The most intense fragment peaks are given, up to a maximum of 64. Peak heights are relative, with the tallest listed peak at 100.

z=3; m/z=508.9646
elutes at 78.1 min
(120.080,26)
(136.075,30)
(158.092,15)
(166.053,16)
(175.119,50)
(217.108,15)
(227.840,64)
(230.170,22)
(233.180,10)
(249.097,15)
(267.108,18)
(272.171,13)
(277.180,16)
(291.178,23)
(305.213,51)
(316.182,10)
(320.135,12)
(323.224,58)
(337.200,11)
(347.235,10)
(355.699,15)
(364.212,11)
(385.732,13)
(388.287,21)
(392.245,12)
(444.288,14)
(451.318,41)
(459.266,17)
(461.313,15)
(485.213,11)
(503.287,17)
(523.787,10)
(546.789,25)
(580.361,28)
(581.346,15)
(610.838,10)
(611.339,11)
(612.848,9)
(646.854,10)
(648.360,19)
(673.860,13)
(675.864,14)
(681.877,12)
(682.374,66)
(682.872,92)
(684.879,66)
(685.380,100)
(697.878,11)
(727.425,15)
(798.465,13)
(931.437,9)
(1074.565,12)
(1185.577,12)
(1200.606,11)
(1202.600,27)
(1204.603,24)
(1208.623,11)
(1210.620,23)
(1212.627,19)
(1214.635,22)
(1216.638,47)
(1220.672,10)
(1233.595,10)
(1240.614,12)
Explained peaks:
m/z 120.080: imm(F)
m/z 291.178: b2-NH3++
m/z 305.213: cleaved tag
m/z 355.699: b3-NH3++
m/z 364.212: b3++
m/z 451.318: y1
m/z 461.313: b1
m/z 503.287: parent-NH3+++
m/z 523.787: y6-H2O++
m/z 580.361: y2
m/z 581.346: b2-NH3
m/z 727.425: b3
m/z 1074.565: b6
Match: (tmtpro)-RHEAFEK(tmtpro), firm, 99%
Modifications: a TMTpro tag on the N-terminus and a TMTpro tag on K7
Theoretical neutral mass: 1523.8706 Da
Mass error: +0.9 ppm
Share of listed intensity explained: 19%
Bonds covered: 4 of 6
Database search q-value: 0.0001
Stretches of unproven order: H2-E3, A4-F5

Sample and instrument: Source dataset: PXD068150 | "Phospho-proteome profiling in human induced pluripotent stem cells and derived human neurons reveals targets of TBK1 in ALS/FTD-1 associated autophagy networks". Organism of origin: Homo sapiens. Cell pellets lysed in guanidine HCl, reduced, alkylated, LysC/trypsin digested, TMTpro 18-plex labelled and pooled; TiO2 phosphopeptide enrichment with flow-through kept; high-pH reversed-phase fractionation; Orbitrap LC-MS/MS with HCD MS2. Sample conditions: method: TMTpro 18-plex, Orbitrap HCD MS2. Peptides were generated by digestion with trypsin. Spectra were acquired by HCD fragmentation.